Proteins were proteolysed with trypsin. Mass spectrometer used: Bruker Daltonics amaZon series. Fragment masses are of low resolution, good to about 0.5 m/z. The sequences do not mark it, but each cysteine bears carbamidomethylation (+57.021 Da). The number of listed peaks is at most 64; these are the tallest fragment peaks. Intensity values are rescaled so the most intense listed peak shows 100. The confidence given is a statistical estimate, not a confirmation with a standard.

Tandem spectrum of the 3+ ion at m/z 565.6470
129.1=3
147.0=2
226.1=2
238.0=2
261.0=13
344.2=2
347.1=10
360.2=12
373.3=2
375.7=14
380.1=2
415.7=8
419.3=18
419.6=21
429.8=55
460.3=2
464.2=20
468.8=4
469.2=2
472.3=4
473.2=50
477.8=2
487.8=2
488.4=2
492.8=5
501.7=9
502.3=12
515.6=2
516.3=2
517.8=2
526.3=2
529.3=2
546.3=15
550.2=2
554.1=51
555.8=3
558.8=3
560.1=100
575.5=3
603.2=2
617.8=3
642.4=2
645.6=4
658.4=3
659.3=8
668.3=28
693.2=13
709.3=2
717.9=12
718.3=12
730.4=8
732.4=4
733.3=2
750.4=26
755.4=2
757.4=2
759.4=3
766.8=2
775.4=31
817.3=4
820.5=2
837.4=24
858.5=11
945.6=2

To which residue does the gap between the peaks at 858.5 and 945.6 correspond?
The step is 87.1; serine (S) has residue mass 87.0 and matches it.

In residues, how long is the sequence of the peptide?
Its length is 15 residues.

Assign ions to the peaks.
261.0 y2 +NK | 360.2 y3 +V | 546.3 y4 +W | 693.2 y5 +F | 347.1 y5^2 | 750.4 y6 +G | 375.7 y6^2 | 837.4 y7 +S | 419.6 y7^2 | 468.8 y8^2 +V | 226.1 b2 +KP | 472.3 b4 +FV | 759.4 b7 +ATD | 380.1 b7^2 | 858.5 b8 +V | 429.8 b8^2 | 945.6 b9 +S | 473.2 b9^2 | 501.7 b10^2 +G | 575.5 b11^2 +F | 668.3 b12^2 +W | 717.9 b13^2 +V | 775.4 b14^2 +N | 129.1 y1-H2O | 732.4 y6-H2O | 464.2 b9-H2O^2 | 659.3 b12-H2O^2

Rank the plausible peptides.
- KPFVATDVSGFWVNK, probability 0.99

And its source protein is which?
3-hydroxyacyl-CoA dehydrogenase NAD-binding protein (dsmv_3638, S7T603), residues 186 to 200.

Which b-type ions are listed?
b2, b4, b7, b8, b9, b10, b11, b12, b13 and b14.